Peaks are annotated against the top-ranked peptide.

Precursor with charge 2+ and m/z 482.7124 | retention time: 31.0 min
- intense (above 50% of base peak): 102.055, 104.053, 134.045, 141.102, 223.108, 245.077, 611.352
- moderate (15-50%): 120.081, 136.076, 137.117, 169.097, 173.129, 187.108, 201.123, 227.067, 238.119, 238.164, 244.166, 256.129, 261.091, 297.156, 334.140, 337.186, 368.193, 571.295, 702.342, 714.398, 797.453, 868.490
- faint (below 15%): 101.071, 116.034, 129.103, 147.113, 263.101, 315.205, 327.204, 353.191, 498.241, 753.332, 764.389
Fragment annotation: 245.077 [y2-H2O], 134.045 [y1], 102.055 [immonium E], 104.053 [immonium M], 334.140 [internal-DFA], 571.295 [b5], 120.081 [immonium F], 238.164 [b2], 702.342 [b6], 353.191 [b3], 116.034 [y1-H2O]
First choice: TK[Label:13C(6)15N(2)]DFAMED
Certainty: 99%
Not ruled out: none
Precursor mass error: +0.4 ppm
Protein: Protein arginine N-methyltransferase 6 (PRMT6, Q96LA8)
Position in protein: 368-375
Taxon: Homo sapiens
Order not fixed by the main ion series: T1-K2, F4-A5

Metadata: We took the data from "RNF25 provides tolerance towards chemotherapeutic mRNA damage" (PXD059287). The sample originates from Homo sapiens. Sample conditions: strain: HAP1; material: cells; dose: 5 µM; time: 4 hours; extract: diGly (ubiquitin remnant) peptide enrichment. Proteins were cut into peptides with trypsin. Measured on Q Exactive Plus (HCD).